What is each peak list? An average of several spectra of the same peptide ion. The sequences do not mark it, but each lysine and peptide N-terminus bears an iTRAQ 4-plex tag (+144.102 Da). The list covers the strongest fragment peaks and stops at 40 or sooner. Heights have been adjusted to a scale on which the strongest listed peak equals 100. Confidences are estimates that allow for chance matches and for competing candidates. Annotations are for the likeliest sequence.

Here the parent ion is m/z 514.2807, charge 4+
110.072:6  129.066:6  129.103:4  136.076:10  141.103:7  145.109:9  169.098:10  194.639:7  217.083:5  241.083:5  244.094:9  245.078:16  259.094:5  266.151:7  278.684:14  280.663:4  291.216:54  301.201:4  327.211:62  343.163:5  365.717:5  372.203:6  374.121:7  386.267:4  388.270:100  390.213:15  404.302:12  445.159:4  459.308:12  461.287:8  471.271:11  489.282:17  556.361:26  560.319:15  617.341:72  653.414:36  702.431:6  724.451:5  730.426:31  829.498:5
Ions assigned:
291.216  y1
388.270  y2
194.639  y2²⁺
459.308  y3
556.361  y4
278.684  y4²⁺
653.414  y5
327.211  y5²⁺
724.451  y6
390.213  b3
489.282  b4
560.319  b5
617.341  b6
730.426  b7
829.498  b8
372.203  b3-H2O
471.271  b4-H2O
461.287  a4
702.431  a7
129.066  internal AG
141.103  internal AP-CO
169.098  internal AP
217.083  internal DE-CO
241.083  internal EE-H2O
244.094  internal GAD
245.078  internal DE
259.094  internal EE
266.151  internal APP
343.163  internal VGAD
374.121  internal DEE
445.159  internal ADEE
145.109  cleaved tag
Candidate sequences:
#1 SASVAGIVGADEEAPPAPK (99%)
PTMs: only the fixed ones
Chemical formula: C84[13C]6H148N22[15N]2O30
Calculated monoisotopic mass: 2053.0935 Da
Explained intensity: 92%

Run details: Organism: Plasmodium falciparum. Spectra were acquired by HCD fragmentation.